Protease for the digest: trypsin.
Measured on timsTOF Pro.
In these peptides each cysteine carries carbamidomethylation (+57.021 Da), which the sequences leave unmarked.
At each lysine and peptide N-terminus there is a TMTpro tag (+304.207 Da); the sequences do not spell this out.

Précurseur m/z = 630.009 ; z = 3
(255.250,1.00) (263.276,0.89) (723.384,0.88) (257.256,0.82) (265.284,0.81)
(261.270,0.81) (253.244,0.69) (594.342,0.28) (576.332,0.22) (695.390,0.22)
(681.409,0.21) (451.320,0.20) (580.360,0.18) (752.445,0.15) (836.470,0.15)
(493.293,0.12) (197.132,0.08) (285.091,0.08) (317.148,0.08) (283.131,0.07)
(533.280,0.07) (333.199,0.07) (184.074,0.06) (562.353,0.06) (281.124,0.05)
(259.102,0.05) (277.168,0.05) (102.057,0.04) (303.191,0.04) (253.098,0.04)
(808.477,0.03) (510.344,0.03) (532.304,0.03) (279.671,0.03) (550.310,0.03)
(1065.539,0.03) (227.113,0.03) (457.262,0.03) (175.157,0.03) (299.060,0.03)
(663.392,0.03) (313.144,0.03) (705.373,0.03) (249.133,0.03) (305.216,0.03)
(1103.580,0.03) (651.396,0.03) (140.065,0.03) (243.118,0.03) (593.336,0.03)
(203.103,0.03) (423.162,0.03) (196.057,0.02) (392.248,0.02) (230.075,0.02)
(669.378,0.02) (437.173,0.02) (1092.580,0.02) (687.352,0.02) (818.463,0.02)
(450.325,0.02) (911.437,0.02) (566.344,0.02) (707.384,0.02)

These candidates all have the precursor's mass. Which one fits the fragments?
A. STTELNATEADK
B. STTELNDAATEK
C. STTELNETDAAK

Answer: B
b and y ions matched: 7 for A, 10 for B and 6 for C.

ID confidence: firm, 99%
Assignments:
- y1, 451.320
- y2, 580.360
- y3, 681.409
- y4, 752.445
- b1, 392.248
- b2, 493.293
- b3, 594.342
- b4, 723.384
- b5, 836.470
- b7, 1065.539
- y2-H2O, 562.353
- y3-H2O, 663.392
- b3-H2O, 576.332
- b4-H2O, 705.373
- b5-H2O, 818.463
- a3, 566.344
- a4, 695.390
- a5, 808.477
- tag ion, 305.216